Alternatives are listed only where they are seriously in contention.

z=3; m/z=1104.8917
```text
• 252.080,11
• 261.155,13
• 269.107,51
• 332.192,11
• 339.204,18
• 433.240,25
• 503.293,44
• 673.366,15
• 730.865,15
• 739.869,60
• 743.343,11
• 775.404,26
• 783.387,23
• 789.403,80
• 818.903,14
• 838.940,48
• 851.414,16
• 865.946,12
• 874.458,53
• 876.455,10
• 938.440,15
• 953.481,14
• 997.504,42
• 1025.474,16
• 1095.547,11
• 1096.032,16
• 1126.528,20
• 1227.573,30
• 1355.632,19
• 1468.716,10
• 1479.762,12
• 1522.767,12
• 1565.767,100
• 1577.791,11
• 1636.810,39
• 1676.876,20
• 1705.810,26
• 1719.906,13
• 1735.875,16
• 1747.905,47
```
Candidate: MHGFNRPLGPIGSNVVAPLQTTSSGMMVTANK
P(correct): 0.99
Also possible: none found
Modified residues: none
Chemical formula: C142H234N42O43S3
Calculated mass: 3311.6577 Da
Mass error: -1.3 ppm
Share of listed intensity explained: 80%
Bonds covered: 17 of 31
Neutral mass: 3311.653 Da
Order not shown by the fragments: M1-H2, G3-R6, P7-L8, G9-N14, G25-V28, N31-K32
Peak labels:
mz,ion
261.16,y2
269.11,b2
332.19,y3
339.20,PLQ internal
433.24,y4
730.87,b14-H2O++
739.87,b14++
743.34,b6
783.39,y15++
789.40,b15++
818.90,y16++
838.94,b16++
851.41,y8
865.95,b17-NH3++
874.46,b17++
938.44,y9
953.48,b8
1025.47,y10
1126.53,y11
1227.57,y12
1355.63,y13
1468.72,y14
1522.77,y30++
1565.77,y15
1577.79,b15
1636.81,y16
1676.88,b16
1719.91,a17
1735.88,y17
1747.91,b17

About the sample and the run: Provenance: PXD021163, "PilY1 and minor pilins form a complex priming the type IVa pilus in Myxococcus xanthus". The analysed material came from Myxococcus xanthus DK 1622. Conditions of this sample: strain: DK1622 derivative. Proteolysis was carried out with trypsin. MS instrument: Q Exactive.